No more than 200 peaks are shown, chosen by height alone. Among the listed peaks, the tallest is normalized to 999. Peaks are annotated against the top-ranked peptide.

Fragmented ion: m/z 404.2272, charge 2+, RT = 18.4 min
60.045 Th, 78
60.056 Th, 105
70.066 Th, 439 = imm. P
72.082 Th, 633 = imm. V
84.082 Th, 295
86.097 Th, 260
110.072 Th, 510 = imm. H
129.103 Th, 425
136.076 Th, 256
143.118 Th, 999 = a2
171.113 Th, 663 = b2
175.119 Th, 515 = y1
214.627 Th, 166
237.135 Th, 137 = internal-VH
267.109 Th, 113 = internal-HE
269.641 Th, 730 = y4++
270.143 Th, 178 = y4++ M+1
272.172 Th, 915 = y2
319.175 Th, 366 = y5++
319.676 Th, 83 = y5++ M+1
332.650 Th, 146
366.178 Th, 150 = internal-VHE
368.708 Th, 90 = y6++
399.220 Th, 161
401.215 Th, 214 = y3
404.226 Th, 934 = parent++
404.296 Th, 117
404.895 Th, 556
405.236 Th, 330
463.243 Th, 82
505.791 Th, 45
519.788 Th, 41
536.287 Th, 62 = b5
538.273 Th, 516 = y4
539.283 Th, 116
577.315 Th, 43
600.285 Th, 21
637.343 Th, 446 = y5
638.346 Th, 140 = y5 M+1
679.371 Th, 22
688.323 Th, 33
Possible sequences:
- AVVHEPR (confident)
Formula: C35H58N12O10; Calculated mass: 806.4399 Da; Bond coverage: 6 of 6; Protein match: Krueppel-like factor 13 (Klf13, Q9JJZ6); Precursor neutral mass: 806.440 Da

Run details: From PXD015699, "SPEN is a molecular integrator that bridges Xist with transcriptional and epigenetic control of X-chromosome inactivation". The sample originates from Mus musculus. Experimental condition: material: nuclear extract; extract: GFP-trap immunoprecipitate. The proteins had been digested by trypsin. Setup: Q Exactive HF-X, HCD.